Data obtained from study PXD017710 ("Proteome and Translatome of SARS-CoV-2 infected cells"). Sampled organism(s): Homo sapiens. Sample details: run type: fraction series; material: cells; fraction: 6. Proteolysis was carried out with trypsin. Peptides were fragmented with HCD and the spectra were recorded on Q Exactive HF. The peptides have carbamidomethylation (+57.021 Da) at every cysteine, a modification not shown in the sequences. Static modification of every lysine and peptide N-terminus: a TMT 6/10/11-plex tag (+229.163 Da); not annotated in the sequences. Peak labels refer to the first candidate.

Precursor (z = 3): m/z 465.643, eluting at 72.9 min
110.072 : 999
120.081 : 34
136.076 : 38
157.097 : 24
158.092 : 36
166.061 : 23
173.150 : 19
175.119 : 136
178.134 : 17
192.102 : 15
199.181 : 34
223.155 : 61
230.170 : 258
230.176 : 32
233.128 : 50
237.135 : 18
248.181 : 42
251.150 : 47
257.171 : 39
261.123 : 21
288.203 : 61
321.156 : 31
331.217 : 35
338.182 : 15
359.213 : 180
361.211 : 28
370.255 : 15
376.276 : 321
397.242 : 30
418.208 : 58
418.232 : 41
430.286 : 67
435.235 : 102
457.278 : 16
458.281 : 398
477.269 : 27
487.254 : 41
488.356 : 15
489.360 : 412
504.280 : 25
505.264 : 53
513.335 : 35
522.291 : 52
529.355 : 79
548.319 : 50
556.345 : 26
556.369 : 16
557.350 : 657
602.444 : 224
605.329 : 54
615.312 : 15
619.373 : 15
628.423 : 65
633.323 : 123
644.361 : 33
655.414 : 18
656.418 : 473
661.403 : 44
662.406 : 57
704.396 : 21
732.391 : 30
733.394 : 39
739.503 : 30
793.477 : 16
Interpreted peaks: 376.276: y1 +K; 489.360: y2 +L; 602.444: y3 +L; 739.503: y4 +H; 370.255: y4^2+; 359.213: b1 +E; 458.281: b2 +V; 557.350: b3 +V; 656.418: b4 +V; 793.477: b5 +H; 397.242: b5^2+; 331.217: a1; 430.286: a2; 529.355: a3; 628.423: a4; 223.155: HL-CO internal; 237.135: VH internal; 251.150: HL internal; 110.072: Imm-H; 230.170: intact tag
Rank 1: EVVVHLLK
Conf.: 0.99
Molecular formula: C60[13C]8H117N13[15N]2O15
Calculated mass: 1393.9063 Da
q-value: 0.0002
Source protein: Probable E3 ubiquitin-protein ligase HERC4 (HERC4, Q5GLZ8)
Observed mass: 1393.907 Da
Stretches of unproven order: none